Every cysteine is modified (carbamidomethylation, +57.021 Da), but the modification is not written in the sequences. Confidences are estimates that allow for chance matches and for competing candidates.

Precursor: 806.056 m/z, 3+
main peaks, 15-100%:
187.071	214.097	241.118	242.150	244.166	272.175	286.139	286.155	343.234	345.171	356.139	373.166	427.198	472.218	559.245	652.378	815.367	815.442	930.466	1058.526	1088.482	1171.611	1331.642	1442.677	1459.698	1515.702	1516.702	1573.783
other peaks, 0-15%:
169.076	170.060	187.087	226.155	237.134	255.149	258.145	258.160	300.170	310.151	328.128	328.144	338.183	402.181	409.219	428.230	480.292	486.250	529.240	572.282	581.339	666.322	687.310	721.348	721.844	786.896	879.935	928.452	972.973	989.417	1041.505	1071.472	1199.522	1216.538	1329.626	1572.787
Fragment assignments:
y2 244.166
b2 187.071
int WW 373.166
b3 286.139
int WW-CO 345.171
y9 1058.526
y11 1331.642
b4 472.218
y8 930.466
int WL-CO 272.175
y7 815.442
y10 1171.611
int VW 286.155
y3 343.234
y12 1459.698
int LQ 242.150
y13 isotope 1573.783
int WWW 559.245
y6 652.378
y12-NH3 1442.677
y5 581.339
int WL 300.170
y15^2+ 972.973
int LQC 402.181
int WWL 486.250
int WLQ 428.230
y13 1572.787
y13^2+ 786.896
y9-NH3 1041.505
y14^2+ 879.935
a3 258.145
y2-H2O 226.155
int THV 338.183
int VW-CO 258.160
y12-NH3^2+ 721.844
int HV 237.134
y4 480.292
y12-H2O^2+ 721.348
int ATHV 409.219
y11^2+ 666.322
int ATH 310.151
Top hit: DAVWWWLQCIQDYATHVPK
Confidence: confident, 99%
Other contenders: n/a
PTMs: only the fixed ones; Theoretical neutral mass: 2415.1470 Da; Backbone bonds with an ion: 16 of 18; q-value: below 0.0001; Protein match: Glycogen debranching enzyme (agla, A0A8C4DB78); Position in protein: 1160-1178; Species: Dicentrarchus labrax; Residues the ladder does not order: D1-A2, P18-K19

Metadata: The sample under study is from Dicentrarchus labrax. The sample: material: liver; time: 85 days of feeding. The digesting enzyme was trypsin. Source instrument: Q Exactive.